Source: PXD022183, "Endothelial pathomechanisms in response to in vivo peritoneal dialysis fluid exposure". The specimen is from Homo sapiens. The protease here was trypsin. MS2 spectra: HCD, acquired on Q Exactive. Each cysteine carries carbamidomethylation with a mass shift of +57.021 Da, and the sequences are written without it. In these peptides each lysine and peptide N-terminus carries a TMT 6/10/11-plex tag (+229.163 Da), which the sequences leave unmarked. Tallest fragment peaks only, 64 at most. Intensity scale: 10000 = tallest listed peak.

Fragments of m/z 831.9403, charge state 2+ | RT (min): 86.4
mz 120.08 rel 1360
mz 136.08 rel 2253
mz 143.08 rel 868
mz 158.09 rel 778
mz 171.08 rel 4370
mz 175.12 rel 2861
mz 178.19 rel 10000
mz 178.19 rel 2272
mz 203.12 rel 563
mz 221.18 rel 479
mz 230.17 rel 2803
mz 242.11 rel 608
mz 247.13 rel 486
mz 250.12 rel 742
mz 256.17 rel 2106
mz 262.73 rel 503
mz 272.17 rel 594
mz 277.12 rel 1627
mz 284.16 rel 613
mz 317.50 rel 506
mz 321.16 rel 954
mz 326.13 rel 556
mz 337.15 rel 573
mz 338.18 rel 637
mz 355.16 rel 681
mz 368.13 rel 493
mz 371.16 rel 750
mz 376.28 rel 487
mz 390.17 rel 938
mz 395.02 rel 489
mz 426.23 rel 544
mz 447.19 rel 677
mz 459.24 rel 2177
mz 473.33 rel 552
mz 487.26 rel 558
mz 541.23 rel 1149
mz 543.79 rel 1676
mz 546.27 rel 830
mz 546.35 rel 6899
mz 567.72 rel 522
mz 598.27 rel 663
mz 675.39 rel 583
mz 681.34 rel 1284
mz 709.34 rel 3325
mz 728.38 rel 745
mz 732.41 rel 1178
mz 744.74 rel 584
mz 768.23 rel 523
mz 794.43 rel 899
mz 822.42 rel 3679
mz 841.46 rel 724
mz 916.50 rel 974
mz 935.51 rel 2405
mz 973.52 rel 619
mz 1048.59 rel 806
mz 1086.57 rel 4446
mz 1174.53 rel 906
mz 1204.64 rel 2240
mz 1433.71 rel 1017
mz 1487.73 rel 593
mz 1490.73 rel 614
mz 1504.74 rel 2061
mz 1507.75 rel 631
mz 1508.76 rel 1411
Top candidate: GGDSYIILYNYR (confident, 99%)
PTMs: only the fixed ones; Theoretical neutral mass: 1661.8616 Da; Error: +2.7 ppm; Matched intensity: 33%; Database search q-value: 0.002; Measured neutral mass: 1661.866 Da; Order not fixed by the main ion series: G1-D3, Y9-N10
Peak annotations:
- 175.12: y1
- 338.18: y2
- 728.38: y5
- 841.46: y6
- 1204.64: y9
- 459.24: b3
- 546.27: b4
- 709.34: b5
- 822.42: b6
- 935.51: b7
- 1048.59: b8
- 158.09: y1-NH3
- 321.16: y2-NH3
- 598.27: y4-NH3
- 681.34: a5
- 794.43: a6
- 136.08: immonium Y
- 230.17: tag ion